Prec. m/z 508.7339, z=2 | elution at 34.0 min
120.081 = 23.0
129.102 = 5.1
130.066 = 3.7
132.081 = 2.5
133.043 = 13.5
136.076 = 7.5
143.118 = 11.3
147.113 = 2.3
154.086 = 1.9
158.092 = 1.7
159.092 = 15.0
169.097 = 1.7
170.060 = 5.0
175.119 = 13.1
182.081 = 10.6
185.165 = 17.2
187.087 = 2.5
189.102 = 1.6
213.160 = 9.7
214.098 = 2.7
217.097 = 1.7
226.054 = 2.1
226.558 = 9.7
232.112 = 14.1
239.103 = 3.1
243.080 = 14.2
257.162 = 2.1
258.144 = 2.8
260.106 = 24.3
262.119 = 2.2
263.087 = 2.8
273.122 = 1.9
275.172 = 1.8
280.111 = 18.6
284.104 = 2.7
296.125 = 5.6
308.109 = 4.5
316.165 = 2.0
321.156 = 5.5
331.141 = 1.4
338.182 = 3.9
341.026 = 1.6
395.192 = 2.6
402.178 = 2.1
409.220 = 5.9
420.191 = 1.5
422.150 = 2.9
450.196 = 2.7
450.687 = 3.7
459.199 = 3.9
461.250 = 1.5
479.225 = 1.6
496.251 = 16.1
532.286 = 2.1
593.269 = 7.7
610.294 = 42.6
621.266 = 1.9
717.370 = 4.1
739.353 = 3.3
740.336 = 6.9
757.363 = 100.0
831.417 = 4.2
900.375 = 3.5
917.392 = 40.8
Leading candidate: VC(+57.02)FNSAYR
Posterior probability: 99%
Modifications: carbamidomethylation on C2; Molecular formula: C44H65N13O13S; Theoretical neutral mass: 1015.4546 Da; Mass error: -1.3 ppm; Intensity explained: 69%; Cleavages seen: 7 of 7; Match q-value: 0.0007; Organism: Fervidobacterium changbaicum; Neutral mass: 1015.453 Da
Ion assignments:
120.081 = 23.0 "imm F"
129.102 = 5.1 "?"
130.066 = 3.7 "?"
132.081 = 2.5 "?"
133.043 = 13.5 "imm C(cam)"
136.076 = 7.5 "imm Y"
143.118 = 11.3 "?"
147.113 = 2.3 "?"
154.086 = 1.9 "?"
158.092 = 1.7 "y1-NH3"
159.092 = 15.0 "?"
169.097 = 1.7 "?"
170.060 = 5.0 "?"
175.119 = 13.1 "y1"
182.081 = 10.6 "?"
185.165 = 17.2 "?"
187.087 = 2.5 "?"
189.102 = 1.6 "?"
213.160 = 9.7 "?"
214.098 = 2.7 "?"
217.097 = 1.7 "?"
226.054 = 2.1 "?"
226.558 = 9.7 "?"
232.112 = 14.1 "a2"
239.103 = 3.1 "?"
243.080 = 14.2 "?"
257.162 = 2.1 "?"
258.144 = 2.8 "?"
260.106 = 24.3 "b2"
262.119 = 2.2 "internal FN"
263.087 = 2.8 "?"
273.122 = 1.9 "?"
275.172 = 1.8 "?"
280.111 = 18.6 "internal C(+57.02)F-CO"
284.104 = 2.7 "?"
296.125 = 5.6 "?"
308.109 = 4.5 "internal C(+57.02)F"
316.165 = 2.0 "?"
321.156 = 5.5 "y2-NH3"
331.141 = 1.4 "?"
338.182 = 3.9 "y2"
341.026 = 1.6 "?"
395.192 = 2.6 "?"
402.178 = 2.1 "?"
409.220 = 5.9 "y3"
420.191 = 1.5 "internal FNSA"
422.150 = 2.9 "internal C(+57.02)FN"
450.196 = 2.7 "y7-H2O++"
450.687 = 3.7 "y7-NH3++"
459.199 = 3.9 "y7++"
461.250 = 1.5 "?"
479.225 = 1.6 "y4-NH3"
496.251 = 16.1 "y4"
532.286 = 2.1 "?"
593.269 = 7.7 "y5-NH3"
610.294 = 42.6 "y5"
621.266 = 1.9 "?"
717.370 = 4.1 "?"
739.353 = 3.3 "y6-H2O"
740.336 = 6.9 "y6-NH3"
757.363 = 100.0 "y6"
831.417 = 4.2 "?"
900.375 = 3.5 "?"
917.392 = 40.8 "y7"

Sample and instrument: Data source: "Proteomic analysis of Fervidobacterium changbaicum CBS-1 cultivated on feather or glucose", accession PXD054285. The sample derives from Fervidobacterium changbaicum. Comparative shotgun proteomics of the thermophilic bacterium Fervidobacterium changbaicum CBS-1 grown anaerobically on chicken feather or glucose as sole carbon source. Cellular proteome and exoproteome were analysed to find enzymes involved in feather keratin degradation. Conditions of this sample: strain: CBS-1; genome: CP026721. Protease: trypsin. Tandem mass spectra were obtained on Orbitrap Exploris 480.